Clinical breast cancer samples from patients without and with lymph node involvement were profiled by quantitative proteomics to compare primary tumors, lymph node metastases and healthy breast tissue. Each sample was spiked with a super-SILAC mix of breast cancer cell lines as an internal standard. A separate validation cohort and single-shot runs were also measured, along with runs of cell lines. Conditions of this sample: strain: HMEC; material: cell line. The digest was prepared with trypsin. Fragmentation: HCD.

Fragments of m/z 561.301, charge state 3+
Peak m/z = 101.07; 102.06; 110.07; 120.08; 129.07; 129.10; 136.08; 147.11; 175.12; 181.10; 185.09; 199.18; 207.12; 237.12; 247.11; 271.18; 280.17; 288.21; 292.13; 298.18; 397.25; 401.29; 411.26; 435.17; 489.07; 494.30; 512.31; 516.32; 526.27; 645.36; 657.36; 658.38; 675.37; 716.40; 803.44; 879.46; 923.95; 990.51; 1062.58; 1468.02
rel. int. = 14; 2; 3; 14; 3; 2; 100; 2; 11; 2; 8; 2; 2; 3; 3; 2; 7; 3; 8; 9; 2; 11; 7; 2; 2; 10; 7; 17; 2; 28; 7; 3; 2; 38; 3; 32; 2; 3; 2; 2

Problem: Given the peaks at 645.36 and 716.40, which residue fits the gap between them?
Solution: The gap equals 71.04 and corresponds to alanine (A), which has a residue mass of 71.04.

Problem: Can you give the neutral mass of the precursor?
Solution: Using (m/z − 1.00728) × 3, the mass is 1680.881 Da.

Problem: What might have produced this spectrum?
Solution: PSILTYQYAEDLIR
Confidence in the match: secure

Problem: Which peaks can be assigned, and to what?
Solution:
  101.07 imm(Q)
  102.06 imm(E)
  136.08 imm(Y)
  175.12 y(1)
  185.09 b(2)
  271.18 y(2)-NH3
  280.17 b(3)-H2O
  288.21 y(2)
  292.13 internal YQ
  298.18 b(3)
  401.29 y(3)
  411.26 b(4)
  494.30 b(5)-H2O
  512.31 b(5)
  516.32 y(4)
  645.36 y(5)
  657.36 b(6)-H2O
  675.37 b(6)
  716.40 y(6)
  803.44 b(7)
  879.46 y(7)

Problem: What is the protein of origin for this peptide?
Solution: Haloacid dehalogenase-like hydrolase domain-containing 5 (HDHD5, Q9BXW7), residues 280 to 293.

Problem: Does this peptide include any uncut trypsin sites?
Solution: There are none.

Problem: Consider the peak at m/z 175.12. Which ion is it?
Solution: The ion at m/z 175.12 is y(1), corresponding to the last residue (R), charge 1+.

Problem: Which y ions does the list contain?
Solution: y1, y2, y3, y4, y5, y6 and y7.